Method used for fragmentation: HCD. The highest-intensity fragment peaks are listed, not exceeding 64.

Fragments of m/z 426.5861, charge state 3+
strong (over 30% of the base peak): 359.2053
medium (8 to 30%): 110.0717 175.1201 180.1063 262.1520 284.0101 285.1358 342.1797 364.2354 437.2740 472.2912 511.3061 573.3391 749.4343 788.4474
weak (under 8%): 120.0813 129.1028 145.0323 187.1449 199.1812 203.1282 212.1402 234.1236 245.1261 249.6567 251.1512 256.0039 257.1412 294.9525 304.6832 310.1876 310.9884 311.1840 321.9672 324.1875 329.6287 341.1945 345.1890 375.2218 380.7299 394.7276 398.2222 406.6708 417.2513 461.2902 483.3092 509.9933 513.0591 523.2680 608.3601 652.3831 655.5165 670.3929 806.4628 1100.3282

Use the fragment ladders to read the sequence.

The precursor at m/z 426.5861, charge 3+, has a neutral mass of 1276.736 Da.

The y ladder begins at 19.018 (water plus a proton) and is read from the C-terminus:
y1 175.1201: +156.1023 = R
y2 262.1520: +87.0319 = S
y3 359.2053: +97.0533 = P
y4 472.2912: +113.0859 = L/I
y5 573.3391: +101.0479 = T
y6 670.3929: +97.0538 = P
From the last y ion to the whole peptide (MH+): 607.35 = residues not identified by this step

The b ladder begins at 1.007 (a proton) and is read from the N-terminus:
b 364.2354: +363.2281 = residues not identified by this step
b 511.3061: +147.0707 = F
b 608.3601: +97.0540 = P
b 806.4628: +198.1027 = perhaps P + T (order unknown)

The steps fix (363.2281 Da)FPPTLPSR, where a mass stands for residues that they leave open. Read L as L or I.

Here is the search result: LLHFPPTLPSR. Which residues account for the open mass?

The gap of 363.2281 is LLH, calculated 363.227.
Whole peptide: calculated 1276.729 Da, measured 1276.736.

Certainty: near certain, 98%
Annotated peaks: 110.0717 (Imm-H) | 120.0813 (Imm-F) | 175.1201 (y1) | 180.1063 (y3^2) | 199.1812 (a2) | 245.1261 (y2-NH3) | 251.1512 (LH internal) | 257.1412 (HF-CO internal) | 262.1520 (y2) | 285.1358 (HF internal) | 304.6832 (b5^2) | 341.1945 (y3-H2O) | 342.1797 (y3-NH3) | 359.2053 (y3) | 364.2354 (b3) | 375.2218 (y7-H2O^2) | 394.7276 (b7-H2O^2) | 398.2222 (LHF internal) | 472.2912 (y4) | 483.3092 (a4) | 511.3061 (b4) | 573.3391 (y5) | 608.3601 (b5) | 652.3831 (y6-H2O) | 670.3929 (y6) | 749.4343 (y7-H2O) | 788.4474 (b7-H2O) | 806.4628 (b7)